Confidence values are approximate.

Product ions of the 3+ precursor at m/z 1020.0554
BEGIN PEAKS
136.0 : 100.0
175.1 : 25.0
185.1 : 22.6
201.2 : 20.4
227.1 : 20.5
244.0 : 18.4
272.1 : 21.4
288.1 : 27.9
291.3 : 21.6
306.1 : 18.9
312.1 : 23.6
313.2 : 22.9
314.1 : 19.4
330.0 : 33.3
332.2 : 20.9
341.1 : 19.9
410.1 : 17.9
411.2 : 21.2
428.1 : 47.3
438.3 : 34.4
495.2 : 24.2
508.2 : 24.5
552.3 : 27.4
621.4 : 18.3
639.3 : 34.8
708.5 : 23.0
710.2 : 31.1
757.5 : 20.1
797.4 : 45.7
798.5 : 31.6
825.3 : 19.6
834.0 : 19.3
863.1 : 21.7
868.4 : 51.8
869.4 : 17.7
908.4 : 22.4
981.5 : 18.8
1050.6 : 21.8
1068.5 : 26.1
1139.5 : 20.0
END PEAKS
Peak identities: b2-H3PO4 at 185.1; y3 at 291.3; b3 at 411.2; b4-H3PO4 at 428.1; y4 at 438.3; y5 at 495.2; b4-H2O at 508.2; y6 at 552.3; y7-H2O at 621.4; y7 at 639.3; y8 at 710.2; y9 at 797.4; y10 at 868.4; y10 isotope at 869.4; y11 at 981.5; y12-H2O at 1050.6; y12 at 1068.5; y13 at 1139.5
Plausible peptides:
1. DS(ph)QDTSAEQS(ph)DHDDEVASLASASGGFGSK, 50%
2. DS(ph)QDTS(ph)AEQSDHDDEVASLASASGGFGSK, 30%
3. DS(ph)QDT(ph)SAEQSDHDDEVASLASASGGFGSK, 5%
From protein: Enhancer of mRNA-decapping protein 4 (Edc4, Q3UJB9)
Taxon: Mus musculus
Precursor neutral mass: 3057.144 Da

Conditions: The biological material was derived from Mus musculus. The experiment used Orbitrap Fusion Lumos as its mass spectrometer. Fragment m/z values are accurate only to about 0.5.